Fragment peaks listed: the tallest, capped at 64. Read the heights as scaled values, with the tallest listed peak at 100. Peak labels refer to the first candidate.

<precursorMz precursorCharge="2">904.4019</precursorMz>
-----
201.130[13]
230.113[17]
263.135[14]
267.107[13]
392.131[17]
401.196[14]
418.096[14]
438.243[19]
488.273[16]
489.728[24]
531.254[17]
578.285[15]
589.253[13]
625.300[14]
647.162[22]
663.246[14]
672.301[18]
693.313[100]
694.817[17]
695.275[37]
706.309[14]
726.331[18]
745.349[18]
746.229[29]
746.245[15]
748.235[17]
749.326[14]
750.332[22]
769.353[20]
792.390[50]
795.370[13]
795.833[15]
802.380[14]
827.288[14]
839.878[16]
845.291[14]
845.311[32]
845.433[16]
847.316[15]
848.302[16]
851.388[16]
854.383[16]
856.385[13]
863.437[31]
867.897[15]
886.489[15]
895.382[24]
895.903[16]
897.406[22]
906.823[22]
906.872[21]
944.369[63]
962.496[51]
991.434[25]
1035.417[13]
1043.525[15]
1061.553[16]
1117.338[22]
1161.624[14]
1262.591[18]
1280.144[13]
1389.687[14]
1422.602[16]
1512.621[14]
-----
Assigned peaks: 726.331 -> y5, 854.383 -> y6, 991.434 -> y7, 839.878 -> y14++, 795.370 -> y13-H2O++, 230.113 -> a3, 895.903 -> precursor-NH3++
Sequence: EAGYEGPLHQC[Carbamidomethyl]DIYR
Match probability: 0.90
Modified residues: carbamidomethylation on C11; Elemental formula: C78H114N22O26S; Monoisotopic mass: 1806.7995 Da; Error: -5.7 ppm; Backbone bonds with an ion: 4 of 14; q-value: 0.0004; Source protein: Angiotensin-converting enzyme (ACE, P12821); Residues: 547-561; Organism: Homo sapiens; Order not fixed by the main ion series: A2-L8, C11-R15

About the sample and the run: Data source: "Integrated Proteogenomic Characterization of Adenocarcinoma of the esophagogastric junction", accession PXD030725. Species sampled: Homo sapiens. Proteomic and phosphoproteomic profiling of esophagogastric junction adenocarcinoma tumors and paired normal adjacent tissues from patients. The design supports tumor versus normal adjacent tissue comparisons and comparison of proteomic subtypes among tumors. Sample details: material: esophagogastric junction tissue. Digested with trypsin. What were the spectra measured on? autoflex.